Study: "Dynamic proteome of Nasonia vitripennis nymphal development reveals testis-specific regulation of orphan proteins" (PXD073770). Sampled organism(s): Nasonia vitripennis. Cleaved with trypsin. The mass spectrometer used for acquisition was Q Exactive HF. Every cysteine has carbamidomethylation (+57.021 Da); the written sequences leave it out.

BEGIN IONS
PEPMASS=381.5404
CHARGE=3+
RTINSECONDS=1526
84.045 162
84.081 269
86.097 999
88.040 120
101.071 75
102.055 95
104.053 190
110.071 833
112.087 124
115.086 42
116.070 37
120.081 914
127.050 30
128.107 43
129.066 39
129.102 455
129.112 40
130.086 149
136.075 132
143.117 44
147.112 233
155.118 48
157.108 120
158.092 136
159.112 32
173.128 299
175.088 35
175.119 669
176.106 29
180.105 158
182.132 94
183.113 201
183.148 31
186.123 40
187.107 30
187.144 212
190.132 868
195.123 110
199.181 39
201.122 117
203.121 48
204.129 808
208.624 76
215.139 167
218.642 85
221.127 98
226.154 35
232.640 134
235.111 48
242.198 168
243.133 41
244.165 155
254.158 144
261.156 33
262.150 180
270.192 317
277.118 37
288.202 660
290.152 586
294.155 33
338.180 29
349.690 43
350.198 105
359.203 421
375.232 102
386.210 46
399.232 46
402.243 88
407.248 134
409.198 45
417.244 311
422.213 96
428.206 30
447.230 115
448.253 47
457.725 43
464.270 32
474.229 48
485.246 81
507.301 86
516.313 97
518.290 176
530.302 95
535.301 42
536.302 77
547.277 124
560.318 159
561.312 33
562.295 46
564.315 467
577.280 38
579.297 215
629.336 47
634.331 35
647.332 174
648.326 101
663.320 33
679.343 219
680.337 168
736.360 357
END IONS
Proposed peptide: RLHGDFEIR
Probability correct: 0.99
Molecular formula: C50H79N17O14
Matched intensity: 54%
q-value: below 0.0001
From protein: ATP-grasp domain-containing protein (A0A7M7QMB8)
Protein's organism: Nasonia vitripennis
Observed mass: 1141.599 Da
Assigned peaks: immonium E-H2O at 84.05, immonium L/I at 86.10, immonium D at 88.04, immonium E at 102.06, immonium H at 110.07, immonium R-NH3 at 112.09, immonium F at 120.08, a(1) at 129.11, y(1)-H2O at 157.11, y(1)-NH3 at 158.09, y(1) at 175.12, b(3)-H2O++ at 195.12, b(3)++ at 204.13, int(EI-CO) at 215.14, b(4)++ at 232.64, a(2) at 242.20, int(EI) at 243.13, b(2) at 270.19, int(FE) at 277.12, y(2) at 288.20, b(5)++ at 290.15, y(3)-H2O at 399.23, b(3) at 407.25, y(3) at 417.24, b(7)++ at 428.21, b(4) at 464.27, y(8)-NH3++ at 485.25, y(4) at 564.32, b(5) at 579.30, y(5) at 679.34, y(6) at 736.36
Apparently also in the isolation window: GVHAGIMDPSR [z=3] - y(2) at 262.15, b(3) at 294.16, y(3) at 359.20, b(5) at 422.21, y(4) at 474.23, b(6) at 535.30